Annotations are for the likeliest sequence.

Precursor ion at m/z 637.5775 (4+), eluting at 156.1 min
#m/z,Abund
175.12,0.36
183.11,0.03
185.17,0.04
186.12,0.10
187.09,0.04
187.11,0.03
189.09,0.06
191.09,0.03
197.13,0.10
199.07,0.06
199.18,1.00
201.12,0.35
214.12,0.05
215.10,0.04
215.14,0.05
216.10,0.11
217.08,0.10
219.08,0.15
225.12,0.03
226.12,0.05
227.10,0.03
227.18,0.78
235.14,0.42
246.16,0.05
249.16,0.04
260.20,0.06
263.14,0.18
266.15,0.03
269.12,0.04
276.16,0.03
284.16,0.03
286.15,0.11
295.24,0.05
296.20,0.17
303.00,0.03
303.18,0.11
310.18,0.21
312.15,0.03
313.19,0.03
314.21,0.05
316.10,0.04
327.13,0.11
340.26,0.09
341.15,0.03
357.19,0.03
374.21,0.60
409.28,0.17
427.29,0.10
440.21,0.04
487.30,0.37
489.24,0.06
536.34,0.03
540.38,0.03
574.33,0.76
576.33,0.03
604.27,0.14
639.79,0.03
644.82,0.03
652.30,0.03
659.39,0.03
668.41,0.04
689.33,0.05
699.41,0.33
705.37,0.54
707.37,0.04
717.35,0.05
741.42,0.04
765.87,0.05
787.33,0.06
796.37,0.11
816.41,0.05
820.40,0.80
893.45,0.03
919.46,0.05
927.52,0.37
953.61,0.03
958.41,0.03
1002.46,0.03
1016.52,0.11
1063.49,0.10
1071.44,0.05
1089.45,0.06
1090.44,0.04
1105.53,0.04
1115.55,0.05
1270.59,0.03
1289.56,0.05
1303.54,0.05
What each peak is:
175.12: y1
303.18: y2
374.21: y3
487.30: y4
574.33: y5
705.37: y6
820.40: y7
919.46: y8
227.18: b2
340.26: b3
427.29: b4
540.38: b5
707.37: b13^2+
286.15: y2-NH3
357.19: y3-NH3
409.28: b4-H2O
199.18: a2
183.11: internal IS-H2O
186.12: internal NV-CO
187.11: internal VD-CO
189.09: internal ST
191.09: internal MS-CO
199.07: internal ES-H2O
201.12: internal IS
214.12: internal NV
215.10: internal VD
216.10: internal SQ
217.08: internal ES
219.08: internal MS
296.20: internal LIS-H2O
313.19: internal LAQ
314.21: internal LIS
Top candidate: LLISLSQGNRDESTNVDMSLAQR, near certain
Elemental formula: C104H179N33O39S
Monoisotopic mass: 2546.2759 Da
Error: +2.0 ppm
Intensity explained: 64%
Protein's organism: Homo sapiens
Measured neutral mass: 2546.281 Da
Order not fixed by the main ion series: S6-S13, T14-N15

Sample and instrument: Sample source (organism): Homo sapiens. Conditions of this sample: material: cell line; strain: OVKATE. Digestion of the proteins employed trypsin. Precursor fragmentation: HCD.